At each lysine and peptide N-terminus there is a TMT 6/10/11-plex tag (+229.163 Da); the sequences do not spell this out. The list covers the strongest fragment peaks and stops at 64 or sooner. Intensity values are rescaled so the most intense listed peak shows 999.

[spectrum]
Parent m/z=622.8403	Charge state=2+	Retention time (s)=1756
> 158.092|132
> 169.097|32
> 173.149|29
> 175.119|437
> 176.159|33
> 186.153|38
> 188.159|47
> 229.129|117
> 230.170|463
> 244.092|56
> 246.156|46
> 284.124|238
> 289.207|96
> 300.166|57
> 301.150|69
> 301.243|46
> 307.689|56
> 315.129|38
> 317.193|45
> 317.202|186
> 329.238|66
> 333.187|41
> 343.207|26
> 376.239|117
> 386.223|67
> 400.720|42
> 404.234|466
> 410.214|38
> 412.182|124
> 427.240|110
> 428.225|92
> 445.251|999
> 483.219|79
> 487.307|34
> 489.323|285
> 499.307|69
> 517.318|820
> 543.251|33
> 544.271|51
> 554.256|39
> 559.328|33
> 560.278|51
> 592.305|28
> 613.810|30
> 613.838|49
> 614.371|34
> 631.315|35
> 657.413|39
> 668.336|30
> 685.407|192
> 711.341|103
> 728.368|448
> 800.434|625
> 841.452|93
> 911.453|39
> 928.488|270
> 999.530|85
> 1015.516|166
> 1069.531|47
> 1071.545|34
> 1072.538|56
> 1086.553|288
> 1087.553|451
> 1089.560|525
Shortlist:
#1 SSLPADQAAR	99%
Molecular formula: C49[13C]4H90N15[15N]O18
Calculated mass: 1243.6724 Da
Error: -5.1 ppm
Intensity explained: 76%
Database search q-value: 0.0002
Protein: GH01837p (FOHSDR, Q9VDC0)
Protein's organism: Drosophila melanogaster
Fragment annotation: 158.09 (y1-NH3), 169.10 (int(PA)), 175.12 (y1), 229.13 (y2-NH3), 230.17 (whole tag), 244.09 (int(DQ)), 246.16 (y2), 284.12 (int(PAD)), 289.21 (a1), 300.17 (y3-NH3), 315.13 (int(ADQ)), 317.19 (y3), 317.20 (b1), 376.24 (a2), 386.22 (b2-H2O), 404.23 (b2), 412.18 (int(PADQ)), 427.24 (y4-H2O), 428.23 (y4-NH3), 445.25 (y4), 483.22 (int(PADQA)), 489.32 (a3), 499.31 (b3-H2O), 517.32 (b3), 543.25 (y5-NH3), 554.26 (int(PADQAA)), 560.28 (y5), 613.84 (prec-H2O(2+)), 614.37 (b4), 631.32 (y6), 657.41 (a5), 685.41 (b5), 711.34 (y7-NH3), 728.37 (y7), 800.43 (b6), 841.45 (y8), 928.49 (b7), 999.53 (b8)

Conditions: The specimen is from Drosophila melanogaster. Experimental condition: run type: fraction series; strain: w1118; material: thorax (skeletal muscle), male; mixed conditions: age 1 week and 8 weeks; fraction: 5. Proteolysis: trypsin. The peptide ions were fragmented by HCD; the mass spectrometer was Orbitrap Fusion.